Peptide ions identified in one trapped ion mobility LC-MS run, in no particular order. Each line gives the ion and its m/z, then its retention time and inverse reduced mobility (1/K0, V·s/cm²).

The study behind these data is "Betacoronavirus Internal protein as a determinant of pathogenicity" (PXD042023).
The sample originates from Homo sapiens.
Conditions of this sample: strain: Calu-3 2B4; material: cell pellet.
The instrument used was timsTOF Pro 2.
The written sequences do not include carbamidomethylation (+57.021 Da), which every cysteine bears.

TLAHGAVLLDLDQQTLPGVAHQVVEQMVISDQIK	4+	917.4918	52.2	1.129
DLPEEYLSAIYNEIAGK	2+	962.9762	56.6	1.148
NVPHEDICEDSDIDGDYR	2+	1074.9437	27.5	1.181
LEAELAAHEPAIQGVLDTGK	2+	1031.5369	39.1	1.262
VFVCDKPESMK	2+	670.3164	19.2	0.969
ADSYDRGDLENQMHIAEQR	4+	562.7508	27.2	0.837
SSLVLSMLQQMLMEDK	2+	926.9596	57.0	1.164
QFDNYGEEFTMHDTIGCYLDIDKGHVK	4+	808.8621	42.3	1.024
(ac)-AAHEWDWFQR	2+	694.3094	43.2	0.980
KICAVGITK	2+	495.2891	14.6	0.832
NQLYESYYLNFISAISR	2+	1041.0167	53.6	1.199
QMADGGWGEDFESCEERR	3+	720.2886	30.8	0.934
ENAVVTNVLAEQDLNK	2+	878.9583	37.4	1.091
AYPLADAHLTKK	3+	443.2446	18.0	0.733
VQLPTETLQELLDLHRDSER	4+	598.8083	47.0	0.834
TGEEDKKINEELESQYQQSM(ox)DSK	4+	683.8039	25.0	0.904
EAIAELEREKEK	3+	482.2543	15.3	0.754
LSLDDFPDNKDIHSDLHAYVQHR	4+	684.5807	36.2	0.939
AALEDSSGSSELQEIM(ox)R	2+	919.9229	31.4	1.109
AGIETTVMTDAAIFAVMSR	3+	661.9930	53.8	0.918
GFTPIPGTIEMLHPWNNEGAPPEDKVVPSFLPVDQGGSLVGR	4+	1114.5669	52.0	1.046
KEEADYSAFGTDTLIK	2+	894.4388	35.5	1.110
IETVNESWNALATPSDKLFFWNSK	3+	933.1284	50.2	1.017
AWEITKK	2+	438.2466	12.9	0.768
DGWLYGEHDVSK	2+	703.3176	27.8	1.005
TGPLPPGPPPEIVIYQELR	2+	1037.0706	49.0	1.223